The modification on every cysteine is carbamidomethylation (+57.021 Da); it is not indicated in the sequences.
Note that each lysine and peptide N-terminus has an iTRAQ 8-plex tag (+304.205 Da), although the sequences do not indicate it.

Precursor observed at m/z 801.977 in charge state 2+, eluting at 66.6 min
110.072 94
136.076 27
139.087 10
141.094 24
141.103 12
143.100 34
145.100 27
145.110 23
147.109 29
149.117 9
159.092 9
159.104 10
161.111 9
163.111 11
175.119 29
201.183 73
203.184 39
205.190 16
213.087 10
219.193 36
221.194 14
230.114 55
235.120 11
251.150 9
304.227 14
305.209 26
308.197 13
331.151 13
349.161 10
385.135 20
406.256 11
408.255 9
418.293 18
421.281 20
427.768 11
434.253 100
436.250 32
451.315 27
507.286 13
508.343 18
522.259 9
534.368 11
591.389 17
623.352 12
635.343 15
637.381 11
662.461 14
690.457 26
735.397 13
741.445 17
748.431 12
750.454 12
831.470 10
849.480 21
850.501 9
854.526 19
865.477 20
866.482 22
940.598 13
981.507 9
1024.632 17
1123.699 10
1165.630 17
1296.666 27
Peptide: EPPLLLGVLHPN, almost certain
Modified residues: only the fixed ones
Backbone bonds with an ion: 6 of 11
Organism: Homo sapiens
Neutral mass: 1601.939 Da
Peptide ends: one end was not made by the enzyme
Labelled peaks:
- 230.114: y2+ +PN
- 434.253: b1+ +E
- 741.445: b4+ +PPL
- 854.526: b5+ +L
- 1024.632: b7+ +LG
- 1123.699: b8+ +V
- 213.087: y2-NH3+
- 349.161: y3-H2O+
- 406.256: a1+
- 308.197: internal-PPL
- 421.281: internal-PPLL
- 534.368: internal-PPLLL
- 110.072: imm. H
- 305.209: intact tag

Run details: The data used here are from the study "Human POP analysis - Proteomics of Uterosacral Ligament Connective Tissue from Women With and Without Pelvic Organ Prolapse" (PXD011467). Taxon: Homo sapiens. Recorded for this sample: material: uterosacral ligament connective tissue. Enzyme: trypsin. Spectrometer: Q Exactive.